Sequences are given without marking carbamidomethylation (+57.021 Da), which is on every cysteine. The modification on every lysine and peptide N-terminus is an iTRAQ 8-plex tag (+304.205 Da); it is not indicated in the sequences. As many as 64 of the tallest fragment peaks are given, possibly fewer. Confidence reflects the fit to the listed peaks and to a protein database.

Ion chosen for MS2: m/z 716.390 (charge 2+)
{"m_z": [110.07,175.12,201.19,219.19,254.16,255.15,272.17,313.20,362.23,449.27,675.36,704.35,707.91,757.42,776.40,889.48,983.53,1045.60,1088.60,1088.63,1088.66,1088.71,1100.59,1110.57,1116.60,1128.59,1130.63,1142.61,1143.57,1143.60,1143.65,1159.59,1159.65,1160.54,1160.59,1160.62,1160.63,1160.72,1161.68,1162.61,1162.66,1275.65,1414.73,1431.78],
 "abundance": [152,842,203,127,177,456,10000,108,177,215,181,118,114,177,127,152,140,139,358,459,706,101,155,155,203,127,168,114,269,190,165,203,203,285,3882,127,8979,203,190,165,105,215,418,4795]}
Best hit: GSPETIRDPR (moderate); GSPETLRDPR (very weak)
The sequence fits with Ile and with Leu.
Measured neutral mass: 1430.765 Da
Ion assignments for the leading candidate:
- 175.12: y1
- 254.16: y2-H2O
- 255.15: y2-NH3
- 272.17: y2
- 362.23: b1
- 449.27: b2
- 675.36: b4
- 757.42: y6
- 776.40: b5
- 889.48: b6
- 983.53: y8
- 1045.60: b7
- 1142.61: b8-H2O
- 1143.60: b8-NH3
- 1160.62: b8
- 1431.78: p

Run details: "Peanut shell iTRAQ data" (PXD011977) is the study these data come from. The sample was taken from Arachis hypogaea. Experimental condition: run type: fraction series; material: shell; extract: high-pH reversed-phase peptide fraction; itraq channels: mixed treatment conditions. Proteins were subjected to digestion with trypsin. The mass spectrometer was TripleTOF 5600.